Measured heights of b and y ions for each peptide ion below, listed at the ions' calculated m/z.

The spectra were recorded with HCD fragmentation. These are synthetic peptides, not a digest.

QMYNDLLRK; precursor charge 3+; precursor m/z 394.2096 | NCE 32
416.298		100 y3
529.382		48 y4
644.409		44 y5
758.452		40 y6
303.214		26 y2
265.195		24 y4^2
461.261		23 y7^2
379.730		21 y6^2
147.113		12 y1
322.708		8 y5^2
260.106		5 b2
921.515		5 y7
208.653		4 y3^2
423.170		3 b3
517.758		3 b8^2
526.781		2 y8^2
537.213		1 b4

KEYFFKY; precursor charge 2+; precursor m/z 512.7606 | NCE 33
182.081		100 y1
310.176		45 y2
715.345		42 b5
568.277		24 b4
457.245		21 y3
767.376		21 y5
843.440		18 b6
896.419		16 y6
258.145		13 b2
421.208		13 b3
604.313		13 y4

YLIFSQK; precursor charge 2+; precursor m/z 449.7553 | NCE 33
622.356		100 y5
509.272		71 y4
362.203		67 y3
277.155		37 b2
735.440		31 y6
147.113		25 y1
275.171		16 y2

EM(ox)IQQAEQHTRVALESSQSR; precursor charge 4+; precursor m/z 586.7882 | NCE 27
690.023		100 y18^3
566.955		59 y15^3
609.642		49 y16^3
652.314		49 b17^3
564.274		31 y5
685.860		29 y12^2
913.959		29 y16^2
849.930		24 y15^2
617.331		19 y11^2
277.085		15 b2
693.316		15 y6
749.890		15 y13^2
814.411		12 y14^2
477.242		10 y4
806.400		10 y7
543.276		8 y14^3
390.210		7 y3
262.151		3 y2
282.640		3 y5^2
877.437		3 y8
977.988		3 y17^2
175.119		2 y1
457.576		2 y12^3
769.873		2 b13^2

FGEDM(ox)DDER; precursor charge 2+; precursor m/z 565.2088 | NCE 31
982.342		100 y8
304.162		84 y2
796.278		71 y6
205.097		63 b2
925.320		43 y7
681.251		38 y5
534.215		29 y4
334.140		22 b3
491.675		20 y8^2
398.643		14 y6^2
419.188		14 y3
175.119		13 y1
449.167		12 b4
826.256		11 b7
463.164		8 y7^2
341.129		4 y5^2

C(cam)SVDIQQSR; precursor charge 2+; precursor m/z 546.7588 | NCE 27
746.379		100 y6
845.448		66 y7
518.268		57 y4
248.070		42 b2
631.352		33 y5
462.165		27 b4
390.210		21 y3
347.138		18 b3
932.480		18 y8
262.151		13 y2
575.249		7 b5
175.119		4 y1
423.227		3 y7^2
703.308		2 b6
316.180		1 y5^2
466.743		1 y8^2
831.367		1 b7

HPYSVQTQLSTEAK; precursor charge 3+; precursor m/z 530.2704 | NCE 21
648.356		100 y6
535.272		89 y5
712.341		55 b6
584.283		48 b5
877.463		48 y8
356.674		36 b6^2
407.198		32 b7^2
776.415		32 y7
439.235		26 y8^2
527.769		23 b9^2
471.227		21 b8^2
941.448		21 b8
448.240		14 y4
218.150		11 y2
813.389		11 b7
485.214		10 b4
235.119		9 b2
324.682		9 y6^2
388.711		8 y7^2
503.264		8 y9^2
292.645		5 b5^2
571.285		4 b10^2
147.113		3 y1
347.193		3 y3
726.372		2 y13^2
1005.521		2 y9

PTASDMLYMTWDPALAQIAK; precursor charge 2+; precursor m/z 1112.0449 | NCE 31
811.504		100 y8
1112.610		51 y10
472.204		50 b5
1213.658		30 y11
1344.698		29 y12
530.330		26 y5
1507.761		26 y13
603.244		23 b6
716.328		23 b7
926.531		21 y9
459.293		17 y4
879.392		15 b8
199.108		14 b2
357.177		13 b4
218.150		12 y2
270.145		12 b3
643.414		12 y6
331.234		10 y3
1412.586		9 b12
147.113		8 y1
1620.845		7 y14
1010.432		5 b9
1111.480		3 b10
1751.886		3 y15
714.451		2 y7
1866.913		2 y16
1953.945		2 y17
754.384		1 y13^2
1580.676		1 b14

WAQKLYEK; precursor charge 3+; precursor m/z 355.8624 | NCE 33
439.219		100 y3
147.113		90 y1
552.303		59 y4
276.155		53 y2
680.398		43 y5
340.703		4 y5^2
386.182		4 b3
404.732		3 y6^2
276.655		2 y4^2
808.456		2 y6

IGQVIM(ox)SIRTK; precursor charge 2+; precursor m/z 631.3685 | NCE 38
299.171		100 b3
864.497		66 y7
751.413		53 y6
604.378		49 y5
963.566		30 y8
171.113		18 b2
1148.646		18 y10
398.240		17 b4
404.262		16 y3
147.113		13 y1
517.346		12 y4
574.826		10 y10^2
482.286		7 y8^2
248.160		6 y2
432.752		5 y7^2
511.324		4 b5
1091.624		4 y9
376.210		2 y6^2

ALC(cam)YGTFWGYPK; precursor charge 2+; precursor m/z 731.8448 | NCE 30
955.467		100 y8
244.166		75 y2
1118.531		69 y9
345.159		45 b3
1278.561		40 y10
464.250		29 y4
185.128		25 b2
650.330		24 y5
797.398		19 y6
898.446		18 y7
407.229		14 y3
639.784		12 y10^2
147.113		8 y1
666.292		4 b6
508.222		3 b4
565.244		2 b5
813.360		1 b7
999.439		1 b8

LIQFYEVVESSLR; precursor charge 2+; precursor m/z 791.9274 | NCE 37
1081.552		100 y9
1228.621		77 y10
918.489		70 y8
690.378		65 y6
789.446		65 y7
462.267		51 y4
355.234		40 b3
591.310		38 y5
227.175		32 b2
175.119		31 y1
1356.679		29 y11
375.235		8 y3
288.203		6 y2
502.302		5 b4

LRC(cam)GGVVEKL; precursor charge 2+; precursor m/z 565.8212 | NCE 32
871.445		100 b8
742.403		60 b7
643.334		42 b6
260.197		28 y2
509.279		22 y9^2
389.239		7 y3
544.266		6 b5
999.540		6 b9
132.102		3 y1
270.192		3 b2
322.171		2 b6^2
371.705		2 b7^2
487.245		2 b4
488.308		2 y4
500.274		2 b9^2
861.450		2 y8
436.226		1 b8^2
1017.551		1 y9